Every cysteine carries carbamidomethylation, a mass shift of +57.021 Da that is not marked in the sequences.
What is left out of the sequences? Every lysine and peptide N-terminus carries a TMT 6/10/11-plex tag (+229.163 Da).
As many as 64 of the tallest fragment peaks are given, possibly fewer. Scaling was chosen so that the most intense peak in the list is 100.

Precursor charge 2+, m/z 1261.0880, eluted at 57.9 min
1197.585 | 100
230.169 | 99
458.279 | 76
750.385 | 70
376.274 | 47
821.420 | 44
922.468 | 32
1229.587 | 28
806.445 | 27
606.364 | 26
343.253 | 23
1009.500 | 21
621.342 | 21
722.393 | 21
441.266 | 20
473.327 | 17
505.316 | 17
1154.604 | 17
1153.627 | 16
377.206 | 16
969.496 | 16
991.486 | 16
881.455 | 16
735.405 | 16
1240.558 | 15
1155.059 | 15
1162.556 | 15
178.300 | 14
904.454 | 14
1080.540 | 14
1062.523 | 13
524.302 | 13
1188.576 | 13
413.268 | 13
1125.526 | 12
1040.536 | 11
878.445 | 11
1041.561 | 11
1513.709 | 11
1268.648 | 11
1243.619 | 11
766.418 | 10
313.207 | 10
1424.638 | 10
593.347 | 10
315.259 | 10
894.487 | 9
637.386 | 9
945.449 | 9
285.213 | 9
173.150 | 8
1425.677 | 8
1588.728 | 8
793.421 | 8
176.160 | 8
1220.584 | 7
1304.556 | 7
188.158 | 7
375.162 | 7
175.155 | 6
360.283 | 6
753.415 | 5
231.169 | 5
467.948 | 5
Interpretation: M[Oxidation]QM[Oxidation]LEDEDDLAYAETEK - 99%
Molecular formula: C100[13C]8H171N21[15N]2O41S2; Matched intensity: 28%; Precursor neutral mass: 2520.161 Da; Order taken from the database: Q2-D8
Ions assigned: 376.274 y1; 505.316 y2; 606.364 y3; 735.405 y4; 806.445 y5; 969.496 y6; 1040.536 y7; 1153.627 y8; 1268.648 y9; 377.206 b1; 441.266 b2-CH4SO; 945.449 b6-CH4SO; 230.169 intact tag

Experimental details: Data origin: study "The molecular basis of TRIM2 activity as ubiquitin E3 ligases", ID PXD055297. The study's record names Homo sapiens and Mus musculus. Experimental condition: method: TMT isobaric labelling, high pH reversed-phase fractionation, nanoLC-MS/MS DDA; fraction: fraction 7. The sample was digested using trypsin. Precursors were fragmented using HCD.